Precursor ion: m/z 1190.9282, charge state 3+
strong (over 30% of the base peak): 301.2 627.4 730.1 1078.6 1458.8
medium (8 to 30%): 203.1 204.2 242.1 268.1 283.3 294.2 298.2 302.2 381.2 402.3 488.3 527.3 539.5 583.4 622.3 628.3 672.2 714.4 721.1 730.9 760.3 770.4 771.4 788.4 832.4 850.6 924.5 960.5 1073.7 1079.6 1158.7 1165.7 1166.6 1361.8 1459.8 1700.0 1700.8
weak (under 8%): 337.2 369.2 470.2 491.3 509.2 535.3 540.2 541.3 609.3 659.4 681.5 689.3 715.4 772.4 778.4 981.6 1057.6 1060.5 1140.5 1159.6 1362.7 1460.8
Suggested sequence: AMVADNSVGDIESPVTPSTPGSPPVSPGPLSPGATPGK
P(correct): 99%
Other contenders: none in contention
Formula: C154H248N40O55S; Calculated monoisotopic mass: 3569.7559 Da; Matched intensity: 71%; Organism: Mus musculus; Neutral mass: 3569.763 Da; Residues the ladder does not order: A1-M2, V3-D5, N6-S7, G9-D10, E12-T19, P20-S22, P24-V25, P29-L30, P32-A34, G37-K38
Peak labels:
ion	m/z
b2+	203.1
y2+	204.2
y3-H2O+	283.3
y3+	301.2
y4+	402.3
b5-H2O+	470.2
b5+	488.3
y11++	491.3
y13++	583.4
y7+	627.4
y7+ isotope	628.3
b7-NH3+	672.2
y15++	681.5
b7+	689.3
y8+	714.4
y8+ isotope	715.4
y16++	730.1
b8-H2O+	770.4
b8+	788.4
y19++	850.6
y10+	924.5
b10+	960.5
y11+	981.6
y12-H2O+	1060.5
b11+	1073.7
y12+	1078.6
y12+ isotope	1079.6
y13+	1165.7
y13+ isotope	1166.6
y15+	1361.8
y15+ isotope	1362.7
y16+	1458.8
y16+ isotope	1459.8
y19+	1700.0
y19+ isotope	1700.8

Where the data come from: The biological material was derived from Mus musculus. Sample details: material: pancreatic cancer cells; genotype: wild type (parental); extract: cell surface biotinylation enrichment. The protease here was trypsin. How were the spectra acquired? On Orbitrap Fusion Lumos, using HCD. Low-resolution MS/MS; allow 0.5 m/z on fragment masses.